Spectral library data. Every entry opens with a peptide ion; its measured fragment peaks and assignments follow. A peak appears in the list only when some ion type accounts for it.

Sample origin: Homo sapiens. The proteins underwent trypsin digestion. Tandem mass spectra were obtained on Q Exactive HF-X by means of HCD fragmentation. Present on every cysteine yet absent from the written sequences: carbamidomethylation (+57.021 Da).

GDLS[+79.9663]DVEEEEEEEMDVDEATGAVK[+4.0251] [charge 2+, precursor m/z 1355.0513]
#1 250.207 ; intensité 139 [y2]
#2 378.266 ; intensité 296 [y4]
#3 470.188 ; intensité 348 [b5-H3PO4]
#4 479.313 ; intensité 357 [y5]
#5 550.351 ; intensité 353 [y6]
#6 568.163 ; intensité 123 [b5]
#7 569.258 ; intensité 999 [b6-H3PO4]
#8 679.394 ; intensité 354 [y7]
#9 698.301 ; intensité 616 [b7-H3PO4]
#10 794.421 ; intensité 624 [y8]
#11 827.343 ; intensité 466 [b8-H3PO4]
#12 893.492 ; intensité 439 [y9]
#13 956.386 ; intensité 381 [b9-H3PO4]
#14 1008.515 ; intensité 575 [y10]
#15 1085.428 ; intensité 201 [b10-H3PO4]
#16 1139.558 ; intensité 602 [y11]
#17 1214.467 ; intensité 155 [b11-H3PO4]
#18 1268.600 ; intensité 523 [y12]
#19 1306.068 ; intensité 196 [p-H3PO4++]
#20 1397.642 ; intensité 500 [y13]
#21 1508.668 ; intensité 122 [y14-H2O]
#22 1526.688 ; intensité 576 [y14]
#23 1637.711 ; intensité 160 [y15-H2O]
#24 1655.731 ; intensité 592 [y15]
#25 1784.782 ; intensité 502 [y16]
#26 1896.787 ; intensité 148 [y17-NH3]
#27 1913.823 ; intensité 510 [y17]
#28 2024.850 ; intensité 191 [y18-H2O]
#29 2042.858 ; intensité 542 [y18]
Conf.: confident

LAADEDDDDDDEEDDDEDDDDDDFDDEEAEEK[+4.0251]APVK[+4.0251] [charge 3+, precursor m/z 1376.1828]
#1 245.077 ; intensité 330 [internal-DE]
#2 256.166 ; intensité 268 [b3]
#3 258.109 ; intensité 221 [internal-AAD]
#4 347.260 ; intensité 999 [y3]
#5 360.104 ; intensité 247 [internal-DED]
#6 371.193 ; intensité 335 [b4]
#7 418.297 ; intensité 546 [y4]
#8 550.420 ; intensité 252 [y5]
#9 626.830 ; intensité 239 [y11++]
#10 679.459 ; intensité 362 [y6]
#11 684.345 ; intensité 257 [y12++]
#12 757.882 ; intensité 245 [y13++]
#13 808.506 ; intensité 265 [y7]
#14 815.388 ; intensité 224 [y14++]
#15 879.542 ; intensité 516 [y8]
#16 987.933 ; intensité 206 [y17++]
#17 1008.587 ; intensité 270 [y9]
#18 1045.445 ; intensité 255 [y18++]
#19 1102.962 ; intensité 277 [y19++]
#20 1137.632 ; intensité 358 [y10]
#21 1224.995 ; intensité 241 [y21++]
#22 1252.656 ; intensité 425 [y11]
#23 1282.507 ; intensité 306 [y22++]
#24 1340.014 ; intensité 327 [y23++]
#25 1367.690 ; intensité 306 [y12]
#26 1404.552 ; intensité 304 [y24++]
#27 1514.758 ; intensité 370 [y13]
#28 1526.576 ; intensité 256 [y26++]
#29 1629.789 ; intensité 261 [y14]
#30 1744.791 ; intensité 204 [y15]
Conf.: confident